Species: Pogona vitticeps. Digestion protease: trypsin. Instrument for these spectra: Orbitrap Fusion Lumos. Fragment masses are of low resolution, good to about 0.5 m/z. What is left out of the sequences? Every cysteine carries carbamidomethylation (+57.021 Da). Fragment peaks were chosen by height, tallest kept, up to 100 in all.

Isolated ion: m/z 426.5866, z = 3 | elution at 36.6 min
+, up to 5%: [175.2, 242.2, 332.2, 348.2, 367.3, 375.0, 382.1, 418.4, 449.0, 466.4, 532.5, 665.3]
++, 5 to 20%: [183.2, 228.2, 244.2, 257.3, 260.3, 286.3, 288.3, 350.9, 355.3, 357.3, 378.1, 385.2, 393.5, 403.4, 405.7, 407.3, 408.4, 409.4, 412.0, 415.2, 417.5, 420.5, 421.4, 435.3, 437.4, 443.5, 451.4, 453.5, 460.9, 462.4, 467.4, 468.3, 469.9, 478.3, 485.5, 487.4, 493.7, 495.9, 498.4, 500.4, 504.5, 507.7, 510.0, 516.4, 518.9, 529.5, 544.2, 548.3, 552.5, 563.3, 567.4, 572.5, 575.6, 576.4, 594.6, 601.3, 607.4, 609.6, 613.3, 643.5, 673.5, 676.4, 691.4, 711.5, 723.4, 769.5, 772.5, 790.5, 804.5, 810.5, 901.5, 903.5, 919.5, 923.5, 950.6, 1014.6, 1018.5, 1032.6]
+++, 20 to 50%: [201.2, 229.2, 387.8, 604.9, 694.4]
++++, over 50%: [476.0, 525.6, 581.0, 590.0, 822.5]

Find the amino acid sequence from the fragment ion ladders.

Since the precursor at m/z 426.5866 has charge 3+, its neutral mass is 1276.738 Da.

y ladder, starting at 19.018 for water plus a proton, read from the C-terminus:
y2 260.3: +241.3 = a gap that fits K/Q + L/I (order open)
y3 407.3: +147.0 = F
y4 478.3: +71.0 = A
y5 607.4: +129.1 = E
y6 694.4: +87.0 = S
y7 822.5: +128.1 = K/Q
y8 950.6: +128.1 = K/Q
What is left from the last y ion to MH+: 327.1 = a gap of unknown composition

With a proton (1.007) as the starting point, the b ladder from the N-terminus reads:
b2 229.2: +228.2 = a gap that fits D + L/I, or E + V, or M + P, or N + N (order open)
b? 1018.5: +789.3 = a gap of unknown composition
MH+ - H2O - last b ion: 241.2 = a gap that fits K/Q + L/I (order open)

Between the cleavages of b 229.2 and y 950.6, by the precursor mass: 99.0 = V

So far the sequence reads [228.2]V(K/Q)(K/Q)SEAF[241.3], with masses in place of the unread parts.

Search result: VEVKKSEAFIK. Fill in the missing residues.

VE weighs 228.111, for the gap of 228.2.
IK weighs 241.179, for the gap of 241.3.
The peptide's calculated mass is 1276.739 Da.

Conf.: very high, 99%
Assignments:
m/z 201.2: a2
m/z 229.2: b2
m/z 242.2: y2-H2O
m/z 260.3: y2
m/z 407.3: y3
m/z 412.0: y7++
m/z 476.0: y8++
m/z 478.3: y4
m/z 510.0: b9++
m/z 525.6: y9++
m/z 581.0: y10-H2O++
m/z 590.0: y10++
m/z 607.4: y5
m/z 676.4: y6-H2O
m/z 694.4: y6
m/z 804.5: y7-H2O
m/z 822.5: y7
m/z 950.6: y8
m/z 1018.5: b9